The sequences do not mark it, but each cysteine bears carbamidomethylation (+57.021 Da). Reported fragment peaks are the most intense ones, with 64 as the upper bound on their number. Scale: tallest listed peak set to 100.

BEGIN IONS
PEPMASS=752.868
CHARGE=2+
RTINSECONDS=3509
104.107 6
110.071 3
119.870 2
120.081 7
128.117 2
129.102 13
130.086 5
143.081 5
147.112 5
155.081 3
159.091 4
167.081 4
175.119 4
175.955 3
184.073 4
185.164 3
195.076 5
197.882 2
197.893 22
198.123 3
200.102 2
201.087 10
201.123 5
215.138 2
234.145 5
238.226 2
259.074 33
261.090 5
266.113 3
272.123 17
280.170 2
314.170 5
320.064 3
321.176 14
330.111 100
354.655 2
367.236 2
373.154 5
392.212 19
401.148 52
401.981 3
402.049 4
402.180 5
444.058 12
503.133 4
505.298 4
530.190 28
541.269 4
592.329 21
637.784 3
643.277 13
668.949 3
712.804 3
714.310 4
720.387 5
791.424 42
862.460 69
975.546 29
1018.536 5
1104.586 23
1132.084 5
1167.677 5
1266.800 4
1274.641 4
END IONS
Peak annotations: 147.11 y1 +K | 234.15 y2 +S | 321.18 y3 +S | 392.21 y4 +A | 505.30 y5 +L | 592.33 y6 +S | 720.39 y7 +Q | 791.42 y8 +A | 862.46 y9 +A | 975.55 y10 +L | 1104.59 y11 +E | 259.07 b2 +(-17.03)-QM(+15.99) | 330.11 b3 +A | 401.15 b4 +A | 530.19 b5 +E | 643.28 b6 +L | 714.31 b7 +A | 129.10 y1-H2O | 130.09 y1-NH3 | 195.08 b2-CH4SO | 266.11 b3-CH4SO | 373.15 a4 | 143.08 internal AA | 200.10 internal AQ | 201.09 internal AE | 201.12 internal SL | 272.12 internal AAE | 314.17 internal AEL
Likeliest peptide: (-17.03)-QM(+15.99)AAELAAQSLASSK [99%]
Modified residues: cyclisation to pyroglutamate on the N-terminus and oxidation on M2
Elemental formula: C62H105N17O24S
Calculated monoisotopic mass: 1503.7239 Da
Intensity explained: 77%
Neutral mass: 1503.721 Da
Residues whose order the peaks leave open: Q1-M2

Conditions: Source organism: Schistosoma mansoni. Sample details: material: esophageal fragment of adult worm; time: adult, 45 days after mouse infection. enzyme=trypsin. The spectra were recorded on Q Exactive HF.